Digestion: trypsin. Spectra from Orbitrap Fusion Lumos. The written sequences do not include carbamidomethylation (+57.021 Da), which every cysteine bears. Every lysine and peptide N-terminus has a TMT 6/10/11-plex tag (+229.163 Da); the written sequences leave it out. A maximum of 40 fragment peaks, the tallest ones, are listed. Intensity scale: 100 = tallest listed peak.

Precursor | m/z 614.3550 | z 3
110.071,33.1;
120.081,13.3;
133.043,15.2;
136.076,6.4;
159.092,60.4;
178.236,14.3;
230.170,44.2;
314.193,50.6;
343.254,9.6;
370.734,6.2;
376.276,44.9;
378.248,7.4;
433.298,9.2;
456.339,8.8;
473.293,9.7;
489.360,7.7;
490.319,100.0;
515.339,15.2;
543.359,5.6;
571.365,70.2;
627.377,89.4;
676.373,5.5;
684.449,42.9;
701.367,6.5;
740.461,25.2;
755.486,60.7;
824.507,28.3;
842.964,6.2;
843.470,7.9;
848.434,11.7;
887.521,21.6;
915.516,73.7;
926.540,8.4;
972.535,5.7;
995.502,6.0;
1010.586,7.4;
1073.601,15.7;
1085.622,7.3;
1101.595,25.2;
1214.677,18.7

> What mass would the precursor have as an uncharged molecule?
The m/z less the proton mass (1.00728), all multiplied by 3, is 1840.043 Da.

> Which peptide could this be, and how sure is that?
LLDIACWLHNK
Est. probability: 99%
Close rivals: none in contention

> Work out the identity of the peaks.
* 376.276 = y1
* 490.319 = y2
* 627.377 = y3
* 314.193 = y3++
* 740.461 = y4
* 370.734 = y4++
* 926.540 = y5
* 343.254 = b1
* 456.339 = b2
* 571.365 = b3
* 684.449 = b4
* 755.486 = b5
* 915.516 = b6
* 1101.595 = b7
* 1214.677 = b8
* 676.373 = b9++
* 473.293 = y2-NH3
* 887.521 = a6
* 1073.601 = a7
* 110.071 = immonium H
* 133.043 = immonium C(cam)
* 159.092 = immonium W
* 230.170 = tag ion

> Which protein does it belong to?
Cathepsin D (A0ABI7W2Q0), residues 112 to 122; it is shared, with other genes numbering 3.